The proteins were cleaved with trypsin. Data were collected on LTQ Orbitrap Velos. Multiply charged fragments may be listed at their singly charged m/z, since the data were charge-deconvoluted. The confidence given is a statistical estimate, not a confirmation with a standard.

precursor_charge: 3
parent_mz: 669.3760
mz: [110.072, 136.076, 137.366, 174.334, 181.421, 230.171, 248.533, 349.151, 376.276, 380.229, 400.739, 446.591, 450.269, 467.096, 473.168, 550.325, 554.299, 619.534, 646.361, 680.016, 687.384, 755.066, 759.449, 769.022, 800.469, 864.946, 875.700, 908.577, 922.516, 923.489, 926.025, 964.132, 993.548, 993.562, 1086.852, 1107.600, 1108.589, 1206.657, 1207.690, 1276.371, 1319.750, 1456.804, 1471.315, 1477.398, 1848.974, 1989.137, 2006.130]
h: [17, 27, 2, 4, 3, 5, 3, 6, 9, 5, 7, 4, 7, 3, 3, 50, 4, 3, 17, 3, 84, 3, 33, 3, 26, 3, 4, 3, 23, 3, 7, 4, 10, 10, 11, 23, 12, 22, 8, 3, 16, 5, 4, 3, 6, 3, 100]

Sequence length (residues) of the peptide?
13 residues.

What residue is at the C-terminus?
It is lysine (K).

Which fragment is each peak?
110.07 -> immonium H | 136.08 -> immonium Y | 230.17 -> cleaved tag | 349.15 -> internal YAN | 376.28 -> y1 | 400.74 -> y4++ | 450.27 -> y5++ | 550.33 -> y2 | 646.36 -> b4 | 687.38 -> y3 | 759.45 -> b5 | 800.47 -> y4 | 922.52 -> b6 | 993.55 -> b7 | 1107.60 -> b8 | 1206.66 -> b9 | 1319.75 -> b10 | 1456.80 -> b11 | 2006.13 -> prec

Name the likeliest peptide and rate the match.
[TMT6plex]-TSLDLYANVIHC[Propionamide]K[TMT6plex]
Match confidence: 0.99

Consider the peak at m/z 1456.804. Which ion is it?
The ion b11 gives the peak at m/z 1456.804; it corresponds to the first 11 residues (TSLDLYANVIH), charge 1+.

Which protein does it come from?
Isocitrate dehydrogenase [NAD] subunit gamma 1, mitochondrial (Idh3g, P70404), residues 137 to 149.